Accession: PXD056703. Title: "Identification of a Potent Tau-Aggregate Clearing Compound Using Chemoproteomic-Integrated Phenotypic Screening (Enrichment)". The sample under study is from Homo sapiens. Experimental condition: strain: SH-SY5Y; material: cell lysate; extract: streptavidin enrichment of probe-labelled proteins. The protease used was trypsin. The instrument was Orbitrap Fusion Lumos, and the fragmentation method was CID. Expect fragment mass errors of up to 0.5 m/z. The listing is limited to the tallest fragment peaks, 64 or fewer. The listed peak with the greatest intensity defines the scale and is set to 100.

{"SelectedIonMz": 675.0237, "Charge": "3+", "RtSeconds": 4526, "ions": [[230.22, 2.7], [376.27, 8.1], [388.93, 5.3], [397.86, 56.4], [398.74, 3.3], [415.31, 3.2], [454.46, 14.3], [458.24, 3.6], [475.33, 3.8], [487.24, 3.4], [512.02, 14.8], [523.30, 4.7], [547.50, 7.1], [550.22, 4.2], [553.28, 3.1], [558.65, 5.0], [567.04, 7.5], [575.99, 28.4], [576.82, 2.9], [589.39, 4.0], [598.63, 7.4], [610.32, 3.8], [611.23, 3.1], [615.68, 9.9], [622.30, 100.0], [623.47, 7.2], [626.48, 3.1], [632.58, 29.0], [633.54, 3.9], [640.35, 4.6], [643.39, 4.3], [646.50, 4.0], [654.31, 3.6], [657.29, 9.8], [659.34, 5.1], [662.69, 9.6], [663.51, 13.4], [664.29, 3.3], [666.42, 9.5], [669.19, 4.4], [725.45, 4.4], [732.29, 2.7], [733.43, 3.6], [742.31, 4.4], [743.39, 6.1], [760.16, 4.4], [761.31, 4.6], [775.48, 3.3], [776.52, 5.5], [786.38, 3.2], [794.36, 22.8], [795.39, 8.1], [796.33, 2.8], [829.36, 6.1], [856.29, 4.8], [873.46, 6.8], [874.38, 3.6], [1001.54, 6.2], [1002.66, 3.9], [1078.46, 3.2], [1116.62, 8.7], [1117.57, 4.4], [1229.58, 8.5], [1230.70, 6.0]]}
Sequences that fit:
- LASTNSSVLGADLPSSM[Oxidation]K[TMT6plex] - 0.99
Monoisotopic mass: 2022.0506 Da
Error: -0.7 ppm
Source protein: Treacle protein (TCOF1, Q13428)
Taxon: Homo sapiens
Observed mass: 2022.049 Da
Residues the ladder does not order: L1-N5, S7-V8, G10-A11, P14-S15
Assignments: 376.27 -> y1+, 397.86 -> y5++, 454.46 -> y6++, 487.24 -> b5+, 512.02 -> y7++, 523.30 -> y2+, 575.99 -> y9++, 610.32 -> y3+, 615.68 -> b13++, 632.58 -> y10++, 643.39 -> b7-H2O+, 725.45 -> y12++, 743.39 -> b8-NH3+, 794.36 -> y5+, 795.39 -> y5+ isotope, 873.46 -> b9+, 874.38 -> b9+ isotope, 1001.54 -> b11+, 1002.66 -> b11+ isotope, 1116.62 -> b12+, 1117.57 -> b12+ isotope, 1229.58 -> b13+, 1230.70 -> b13+ isotope